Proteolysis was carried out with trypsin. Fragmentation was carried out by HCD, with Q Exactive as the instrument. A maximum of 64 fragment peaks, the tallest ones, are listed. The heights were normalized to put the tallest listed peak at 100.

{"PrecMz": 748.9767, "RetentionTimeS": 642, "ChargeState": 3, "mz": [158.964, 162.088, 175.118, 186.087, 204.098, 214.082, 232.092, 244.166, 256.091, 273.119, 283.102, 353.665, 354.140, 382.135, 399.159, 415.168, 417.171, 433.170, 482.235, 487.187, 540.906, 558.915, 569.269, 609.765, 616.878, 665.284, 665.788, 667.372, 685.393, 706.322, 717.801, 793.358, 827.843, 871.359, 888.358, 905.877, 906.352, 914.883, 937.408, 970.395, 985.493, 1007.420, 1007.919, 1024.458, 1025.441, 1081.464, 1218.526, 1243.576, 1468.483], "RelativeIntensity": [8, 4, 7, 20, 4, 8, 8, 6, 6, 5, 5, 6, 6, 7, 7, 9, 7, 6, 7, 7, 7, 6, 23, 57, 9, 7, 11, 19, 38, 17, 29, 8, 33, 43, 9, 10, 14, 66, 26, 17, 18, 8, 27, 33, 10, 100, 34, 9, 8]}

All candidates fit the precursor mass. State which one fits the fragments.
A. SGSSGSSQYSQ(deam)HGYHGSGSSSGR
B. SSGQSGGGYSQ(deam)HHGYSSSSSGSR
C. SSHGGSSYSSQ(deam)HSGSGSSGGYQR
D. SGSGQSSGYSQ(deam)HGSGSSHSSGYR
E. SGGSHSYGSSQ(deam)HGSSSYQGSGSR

D: SGSGQSSGYSQ(deam)HGSGSSHSSGYR. Matching the b and y ions to the spectrum gives 3 for A, 4 for B, 1 for C, 17 for D and 1 for E.

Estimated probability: 0.95
Peak assignments:
175.12: y1
186.09: int(GQ)
204.10: a3
214.08: b3-18
232.09: b3
273.12: int(SGQ)
353.67: y6(2+)
354.14: int(SQ(deam)H)
399.16: b5-18
417.17: b5
482.24: y4
569.27: y5
609.77: y12(2+)
665.28: y13-18(2+)
665.79: y13-18(2+) M+1
706.32: y6
717.80: y14(2+)
793.36: y7
827.84: y16(2+)
871.36: y17(2+)
905.88: y18-18(2+)
914.88: y18(2+)
937.41: y9
970.40: y19-17(2+)
1007.42: y20(2+)
1081.46: y11
1218.53: y12